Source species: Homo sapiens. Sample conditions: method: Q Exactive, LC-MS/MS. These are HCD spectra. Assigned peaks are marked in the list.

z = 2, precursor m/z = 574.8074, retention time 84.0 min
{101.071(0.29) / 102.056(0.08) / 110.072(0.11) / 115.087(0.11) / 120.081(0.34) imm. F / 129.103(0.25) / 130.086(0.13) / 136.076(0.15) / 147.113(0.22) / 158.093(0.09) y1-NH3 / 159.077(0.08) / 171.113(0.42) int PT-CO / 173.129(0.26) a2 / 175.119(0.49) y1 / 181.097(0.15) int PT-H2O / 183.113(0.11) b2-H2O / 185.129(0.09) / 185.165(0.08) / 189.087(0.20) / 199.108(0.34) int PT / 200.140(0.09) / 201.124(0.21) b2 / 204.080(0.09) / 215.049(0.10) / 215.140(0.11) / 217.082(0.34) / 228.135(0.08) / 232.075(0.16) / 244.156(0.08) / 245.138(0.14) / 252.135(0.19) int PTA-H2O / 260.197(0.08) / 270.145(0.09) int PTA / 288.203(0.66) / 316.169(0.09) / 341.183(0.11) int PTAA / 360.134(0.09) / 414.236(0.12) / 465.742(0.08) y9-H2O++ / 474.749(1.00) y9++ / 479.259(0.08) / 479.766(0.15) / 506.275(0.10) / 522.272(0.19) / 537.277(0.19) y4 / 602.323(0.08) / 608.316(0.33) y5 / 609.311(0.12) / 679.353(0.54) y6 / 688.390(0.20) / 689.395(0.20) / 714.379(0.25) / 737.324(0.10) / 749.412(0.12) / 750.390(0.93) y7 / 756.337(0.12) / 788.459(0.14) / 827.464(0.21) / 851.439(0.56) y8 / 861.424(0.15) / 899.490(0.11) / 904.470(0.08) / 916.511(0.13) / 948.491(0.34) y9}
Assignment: LSPTAAANFTR (0.99)
Formula: C50H81N15O16
Explained intensity: 51%
Bonds covered: 7 of 10
Precursor neutral mass: 1147.600 Da
Order not shown by the fragments: L1-S2, N8-T10